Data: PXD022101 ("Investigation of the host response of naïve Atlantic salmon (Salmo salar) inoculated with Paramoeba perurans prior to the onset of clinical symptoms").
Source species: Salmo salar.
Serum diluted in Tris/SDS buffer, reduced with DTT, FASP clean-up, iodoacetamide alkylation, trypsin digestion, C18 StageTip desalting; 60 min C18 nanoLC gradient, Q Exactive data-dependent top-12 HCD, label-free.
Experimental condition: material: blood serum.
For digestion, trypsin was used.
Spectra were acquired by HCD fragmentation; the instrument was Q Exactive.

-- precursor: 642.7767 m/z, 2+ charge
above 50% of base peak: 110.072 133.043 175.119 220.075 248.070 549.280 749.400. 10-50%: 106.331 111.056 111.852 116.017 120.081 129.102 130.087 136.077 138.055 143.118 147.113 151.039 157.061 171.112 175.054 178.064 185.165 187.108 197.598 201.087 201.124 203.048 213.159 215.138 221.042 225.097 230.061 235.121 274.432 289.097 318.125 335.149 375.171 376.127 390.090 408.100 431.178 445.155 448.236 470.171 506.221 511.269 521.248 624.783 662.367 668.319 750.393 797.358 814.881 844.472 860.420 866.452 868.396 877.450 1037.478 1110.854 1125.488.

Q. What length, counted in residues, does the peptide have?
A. The peptide has 10 residues.

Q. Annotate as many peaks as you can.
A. 133.043 -> a1; 175.119 -> y1; 201.124 -> internal SL; 215.138 -> internal LT; 220.075 -> a2; 230.061 -> b2-H2O; 248.070 -> b2; 289.097 -> internal C[Carbamidomethyl]Q; 318.125 -> y2-NH3; 335.149 -> y2; 375.171 -> internal TIC[Carbamidomethyl]; 376.127 -> internal SC[Carbamidomethyl]Q; 390.090 -> b3-H2O; 408.100 -> b3; 448.236 -> y3; 549.280 -> y4; 662.367 -> y5; 749.400 -> y6; 860.420 -> y7-NH3; 877.450 -> y7; 1037.478 -> y8

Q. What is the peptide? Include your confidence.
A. C[Carbamidomethyl]SC[Carbamidomethyl]QSLTIC[Carbamidomethyl]R, probability 0.99

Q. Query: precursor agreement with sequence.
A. -2.5 ppm, based on a calculated m/z of 642.7783.

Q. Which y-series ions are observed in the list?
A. y1, y2, y3, y4, y5, y6, y7 and y8.

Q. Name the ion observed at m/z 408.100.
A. The peak at m/z 408.100 is the ion b3, which here means the first 3 residues (CSC), charge 1+.